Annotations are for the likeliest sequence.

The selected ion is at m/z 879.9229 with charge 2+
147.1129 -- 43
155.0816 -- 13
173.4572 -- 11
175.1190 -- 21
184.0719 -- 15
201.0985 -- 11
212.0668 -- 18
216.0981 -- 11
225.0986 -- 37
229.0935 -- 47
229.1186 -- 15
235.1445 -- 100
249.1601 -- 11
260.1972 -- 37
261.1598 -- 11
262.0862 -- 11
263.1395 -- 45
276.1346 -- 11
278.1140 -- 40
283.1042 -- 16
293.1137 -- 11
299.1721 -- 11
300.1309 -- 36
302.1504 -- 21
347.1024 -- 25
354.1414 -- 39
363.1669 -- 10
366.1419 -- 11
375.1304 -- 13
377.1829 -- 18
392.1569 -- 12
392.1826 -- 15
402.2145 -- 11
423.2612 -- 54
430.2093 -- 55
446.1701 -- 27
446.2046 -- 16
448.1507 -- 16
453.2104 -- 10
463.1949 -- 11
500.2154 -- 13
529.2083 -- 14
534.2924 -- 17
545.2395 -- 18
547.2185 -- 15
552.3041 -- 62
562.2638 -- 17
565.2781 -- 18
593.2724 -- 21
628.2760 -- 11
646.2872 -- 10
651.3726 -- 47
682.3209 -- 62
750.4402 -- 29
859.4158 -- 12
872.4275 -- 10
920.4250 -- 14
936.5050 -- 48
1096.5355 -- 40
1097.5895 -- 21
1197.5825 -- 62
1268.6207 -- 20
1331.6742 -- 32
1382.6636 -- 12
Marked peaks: 147.11 y1 +K | 260.20 y2 +L | 423.26 y3 +Y | 552.30 y4 +E | 651.37 y5 +V | 750.44 y6 +V | 936.51 y8 +GE | 1096.54 y9 +C(cam) | 1197.58 y10 +T | 1268.62 y11 +A | 1382.66 y12 +N | 263.14 b2 +VY | 377.18 b3 +N | 562.26 b5 +NA | 534.29 y4-H2O | 545.24 b5-NH3 | 646.29 b6-NH3 | 235.14 a2 | 201.10 internal NN-CO | 229.09 internal NN | 229.12 internal EV | 262.09 internal TC(cam) | 278.11 internal YN | 293.11 internal EY | 300.13 internal NNA | 347.10 internal C(cam)GE | 392.16 internal YNN | 392.18 internal VEY | 446.17 internal C(cam)GEV | 448.15 internal TC(cam)GE | 463.19 internal YNNA
Putative peptide: VYNNATC(cam)GEVVEYLK (prob. 99%)
Modified residues: carbamidomethylation on C7
Elemental formula: C77H119N19O26S
Explained intensity: 61%
Cleavages seen: 12 of 14
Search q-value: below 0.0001
Taxon: Fusobacterium nucleatum

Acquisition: This one is from Fusobacterium nucleatum subsp. nucleatum ATCC 23726. Sample details: strain: ATCC 23726; material: cells; genome: NZ_CP028109.1. The peptides result from digestion with trypsin. Spectra were recorded on Orbitrap Fusion using HCD fragmentation.